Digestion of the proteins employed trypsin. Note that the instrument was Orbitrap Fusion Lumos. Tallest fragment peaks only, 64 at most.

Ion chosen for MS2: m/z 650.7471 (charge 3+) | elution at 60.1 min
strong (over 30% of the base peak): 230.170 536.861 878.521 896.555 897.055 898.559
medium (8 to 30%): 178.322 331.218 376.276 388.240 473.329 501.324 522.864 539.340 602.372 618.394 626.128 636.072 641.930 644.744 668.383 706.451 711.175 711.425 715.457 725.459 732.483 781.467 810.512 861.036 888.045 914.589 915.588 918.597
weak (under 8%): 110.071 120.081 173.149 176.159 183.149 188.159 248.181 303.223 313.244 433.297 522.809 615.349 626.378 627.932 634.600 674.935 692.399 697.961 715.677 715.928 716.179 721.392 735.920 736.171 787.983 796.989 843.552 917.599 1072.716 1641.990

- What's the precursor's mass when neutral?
  1949.219 Da, obtained as 3 × (m/z − 1.00728).

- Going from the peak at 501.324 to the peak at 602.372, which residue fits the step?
  The gap is 101.048, which matches threonine (T), residue mass 101.048.

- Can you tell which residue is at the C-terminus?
  The residue is lysine (K).

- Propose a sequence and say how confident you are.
  - (tmt)-TGITLK(tmt)PLEYK(tmt) (prob. 0.99)

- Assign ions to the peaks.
  y1 at 376.276; y2 at 539.340; y3 at 668.383; y4 at 781.467; y5 at 878.521; y6(2+) at 618.394; y7(2+) at 674.935; y8(2+) at 725.459; y10(2+) at 810.512; b1 at 331.218; b2 at 388.240; b3 at 501.324; b4 at 602.372; b5 at 715.457; b6 at 1072.716; b6(2+) at 536.861; b8(2+) at 641.930; b9(2+) at 706.451; b10(2+) at 787.983; a1 at 303.223; a3 at 473.329; p-H2O(3+) at 644.744; tag ion at 230.170

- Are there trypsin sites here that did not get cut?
  No site was missed.